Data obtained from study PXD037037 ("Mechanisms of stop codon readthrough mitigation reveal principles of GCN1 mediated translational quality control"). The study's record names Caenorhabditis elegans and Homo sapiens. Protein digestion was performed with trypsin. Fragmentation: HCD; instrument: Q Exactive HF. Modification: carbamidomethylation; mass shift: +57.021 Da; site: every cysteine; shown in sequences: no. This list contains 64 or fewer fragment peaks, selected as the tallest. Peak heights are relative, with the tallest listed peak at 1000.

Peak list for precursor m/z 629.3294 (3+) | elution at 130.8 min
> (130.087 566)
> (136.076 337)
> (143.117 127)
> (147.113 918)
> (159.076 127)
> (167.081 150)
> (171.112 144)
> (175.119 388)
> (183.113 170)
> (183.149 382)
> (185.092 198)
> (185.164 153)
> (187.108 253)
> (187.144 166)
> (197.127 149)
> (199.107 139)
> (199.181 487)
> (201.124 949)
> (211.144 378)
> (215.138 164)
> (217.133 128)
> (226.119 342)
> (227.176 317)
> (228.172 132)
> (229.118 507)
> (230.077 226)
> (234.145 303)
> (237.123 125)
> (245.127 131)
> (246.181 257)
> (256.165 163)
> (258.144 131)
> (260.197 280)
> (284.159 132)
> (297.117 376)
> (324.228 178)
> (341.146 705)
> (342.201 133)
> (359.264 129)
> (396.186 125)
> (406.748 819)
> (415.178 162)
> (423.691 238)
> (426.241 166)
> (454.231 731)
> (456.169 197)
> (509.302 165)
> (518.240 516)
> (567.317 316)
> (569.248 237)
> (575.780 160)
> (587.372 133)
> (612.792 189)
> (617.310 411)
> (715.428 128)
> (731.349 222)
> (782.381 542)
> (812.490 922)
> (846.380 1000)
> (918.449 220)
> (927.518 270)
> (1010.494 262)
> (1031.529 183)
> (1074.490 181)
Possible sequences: {"M[Oxidation]RVDVNDLDPQDIIVK": 0.99}
Modifications: oxidation on M1; Molecular formula: C80H136N22O28S; Monoisotopic mass: 1884.9615 Da; Error: +2.6 ppm; Bond coverage: 11 of 15; Protein match: Fatty acid synthase (fasn-1, P91871); Location: 2326-2341; Organism: Caenorhabditis elegans; Neutral mass: 1884.966 Da; Residues the ladder does not order: M1-D4, D12-I13
Peak identities:
| m/z | ion |
|---|---|
| 130.087 | y1-NH3 |
| 147.113 | y1 |
| 228.172 | y2-H2O |
| 246.181 | y2 |
| 341.146 | internal DPQ |
| 342.201 | internal DII |
| 359.264 | y3 |
| 406.748 | y7++ |
| 415.178 | b7-NH3++ |
| 423.691 | b7++ |
| 454.231 | internal LDPQ |
| 518.240 | b4 |
| 567.317 | internal PQDII |
| 587.372 | y5 |
| 617.310 | b5 |
| 715.428 | y6 |
| 731.349 | b6 |
| 782.381 | b7-CH4SO |
| 812.490 | y7 |
| 846.380 | b7 |
| 927.518 | y8 |
| 1010.494 | b9-CH4SO |
| 1074.490 | b9 |